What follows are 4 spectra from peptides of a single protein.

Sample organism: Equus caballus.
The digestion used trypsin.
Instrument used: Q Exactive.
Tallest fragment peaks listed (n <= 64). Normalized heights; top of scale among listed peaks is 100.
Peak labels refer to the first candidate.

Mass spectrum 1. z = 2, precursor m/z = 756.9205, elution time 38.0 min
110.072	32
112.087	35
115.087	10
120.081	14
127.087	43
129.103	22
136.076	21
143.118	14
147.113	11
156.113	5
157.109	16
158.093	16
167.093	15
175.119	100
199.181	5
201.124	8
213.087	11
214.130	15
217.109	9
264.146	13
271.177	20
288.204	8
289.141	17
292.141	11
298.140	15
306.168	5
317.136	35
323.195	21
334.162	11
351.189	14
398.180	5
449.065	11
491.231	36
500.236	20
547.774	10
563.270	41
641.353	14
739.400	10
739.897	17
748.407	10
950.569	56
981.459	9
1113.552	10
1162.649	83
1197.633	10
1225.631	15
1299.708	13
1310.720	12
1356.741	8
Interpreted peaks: y1 at 175.119, y2 at 288.204, y8 at 950.569, y10 at 1162.649, y11 at 1299.708, b1 at 214.130, b2 at 351.189, b4 at 563.270, b8^2 at 500.236, b10 at 1225.631, y1-H2O at 157.109, y1-NH3 at 158.093, y2-NH3 at 271.177, y11-H2O^2 at 641.353, b2-NH3 at 334.162, b6-H2O^2 at 398.180, b8-H2O at 981.459, b8-H2O^2 at 491.231, b9-H2O^2 at 547.774, a2 at 323.195, a10 at 1197.633, p-NH3^2 at 748.407, internal SL at 201.124, internal PD at 213.087, imm(H) at 110.072, imm(R-NH3) at 112.087, imm(Y) at 136.076
Proposed peptides:
1. [Carbamidomethyl]-RHPDYSVSLLLR	85%

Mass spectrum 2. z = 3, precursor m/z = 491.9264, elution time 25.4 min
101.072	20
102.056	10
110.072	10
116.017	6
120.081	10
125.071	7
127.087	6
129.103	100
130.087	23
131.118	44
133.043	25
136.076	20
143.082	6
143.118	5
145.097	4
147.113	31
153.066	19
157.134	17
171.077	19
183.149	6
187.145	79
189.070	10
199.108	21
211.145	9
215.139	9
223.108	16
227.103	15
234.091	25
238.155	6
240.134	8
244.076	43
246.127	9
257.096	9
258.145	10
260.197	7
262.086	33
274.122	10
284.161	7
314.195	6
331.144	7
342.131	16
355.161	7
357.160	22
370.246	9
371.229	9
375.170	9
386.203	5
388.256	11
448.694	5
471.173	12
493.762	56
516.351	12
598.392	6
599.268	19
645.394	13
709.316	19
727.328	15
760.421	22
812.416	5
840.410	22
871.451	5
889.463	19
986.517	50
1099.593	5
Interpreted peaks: y1 at 147.113, y2 at 260.197, y3 at 388.256, y4 at 516.351, y5 at 645.394, y6 at 760.421, y7 at 889.463, y8 at 986.517, y8^2 at 493.762, y9 at 1099.593, b2 at 274.122, b3 at 375.170, y1-H2O at 129.103, y1-NH3 at 130.087, y3-H2O at 370.246, y3-NH3 at 371.229, y5-H2O^2 at 314.195, y7-H2O at 871.451, b3-H2O at 357.160, a2 at 246.127, internal PED at 342.131, internal EKQ at 386.203, internal PEDE at 471.173, internal PEDEK at 599.268, internal PEDEKQ at 727.328, imm(Q) at 101.072, imm(E) at 102.056, imm(C(cam)) at 133.043
Proposed peptides:
1. IC[Carbamidomethyl]TLPEDEKQIK	99%

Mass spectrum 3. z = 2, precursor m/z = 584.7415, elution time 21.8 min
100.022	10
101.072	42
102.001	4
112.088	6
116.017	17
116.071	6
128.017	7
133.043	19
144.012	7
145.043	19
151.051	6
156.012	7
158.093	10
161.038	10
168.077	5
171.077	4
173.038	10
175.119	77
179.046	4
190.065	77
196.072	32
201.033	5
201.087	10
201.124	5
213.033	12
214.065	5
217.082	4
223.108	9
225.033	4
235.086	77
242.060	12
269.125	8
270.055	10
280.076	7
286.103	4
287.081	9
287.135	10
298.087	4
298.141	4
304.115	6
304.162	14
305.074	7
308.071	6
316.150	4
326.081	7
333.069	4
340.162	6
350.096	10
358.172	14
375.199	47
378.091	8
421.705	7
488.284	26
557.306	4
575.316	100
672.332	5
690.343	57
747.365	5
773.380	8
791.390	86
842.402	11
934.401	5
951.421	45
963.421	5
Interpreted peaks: y1 at 175.119, y2 at 304.162, y3 at 375.199, y4 at 488.284, y5 at 575.316, y6 at 690.343, y7 at 791.390, y8 at 951.421, b2 at 378.091, y1-NH3 at 158.093, y2-NH3 at 287.135, y3-NH3 at 358.172, y5-H2O at 557.306, y6-H2O at 672.332, y7-H2O at 773.380, y8-NH3 at 934.401, a1 at 190.065, a2 at 350.096, internal AE at 201.087, internal SL at 201.124, internal TD at 217.082, internal TDS-H2O at 286.103, internal DSL-H2O at 298.141, internal TDS at 304.115, internal DSL at 316.150, imm(R-NH3) at 112.088, imm(C(cam)) at 133.043
Proposed peptides:
1. [Carbamidomethyl]-C[Carbamidomethyl]C[Carbamidomethyl]TDSLAER	90%

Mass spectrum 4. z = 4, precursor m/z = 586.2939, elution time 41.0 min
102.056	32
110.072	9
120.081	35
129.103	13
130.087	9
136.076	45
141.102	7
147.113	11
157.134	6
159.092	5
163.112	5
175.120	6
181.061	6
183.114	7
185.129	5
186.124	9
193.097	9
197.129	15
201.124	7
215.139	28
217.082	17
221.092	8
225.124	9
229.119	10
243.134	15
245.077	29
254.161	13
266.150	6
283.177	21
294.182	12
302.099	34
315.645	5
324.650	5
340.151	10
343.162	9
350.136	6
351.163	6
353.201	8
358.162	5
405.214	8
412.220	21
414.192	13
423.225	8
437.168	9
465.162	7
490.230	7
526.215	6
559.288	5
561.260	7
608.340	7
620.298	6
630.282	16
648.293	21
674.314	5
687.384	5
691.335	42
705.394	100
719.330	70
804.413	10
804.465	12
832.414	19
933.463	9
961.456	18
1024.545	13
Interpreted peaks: y1 at 147.113, y2 at 294.182, y3 at 423.225, y4 at 608.340, y5 at 705.394, y5^2 at 353.201, y6 at 804.465, y8 at 1024.545, b2 at 254.161, b3 at 414.192, b4 at 561.260, b5 at 648.293, b5^2 at 324.650, b6 at 719.330, b7 at 832.414, b8 at 961.456, y1-H2O at 129.103, y1-NH3 at 130.087, y3-H2O at 405.214, y5-H2O at 687.384, b5-H2O at 630.282, b5-H2O^2 at 315.645, b6-H2O^2 at 351.163, a5 at 620.298, a6 at 691.335, a8 at 933.463, internal AL-CO at 157.134, internal AL at 185.129, internal GY-CO at 193.097, internal VP at 197.129, internal LD-CO at 201.124, internal LE-CO at 215.139, internal DE-CO at 217.082, internal GY at 221.092, internal LE-H2O at 225.124, internal LD at 229.119, internal LE at 243.134, internal DE at 245.077, internal PK[Carbamidomethyl] at 283.177, internal DEG at 302.099, internal ELD-H2O at 340.151, internal EGY at 350.136, internal ELD at 358.162, internal PK[Carbamidomethyl]E at 412.220, internal DEGY at 465.162, internal PK[Carbamidomethyl]EF at 559.288, imm(E) at 102.056, imm(F) at 120.081, imm(Y) at 136.076
Proposed peptides:
1. RPC[Carbamidomethyl]FSALELDEGYVPK[Carbamidomethyl]EFK	90%

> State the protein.
Albumin (ALB, P35747).

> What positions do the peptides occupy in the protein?
RHPDYSVSLLLR (360-371), CCTDSLAER (499-507), RPCFSALELDEGYVPKEFK (508-526), ICTLPEDEKQIK (536-547).

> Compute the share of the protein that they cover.
52 of 607 residues (9%).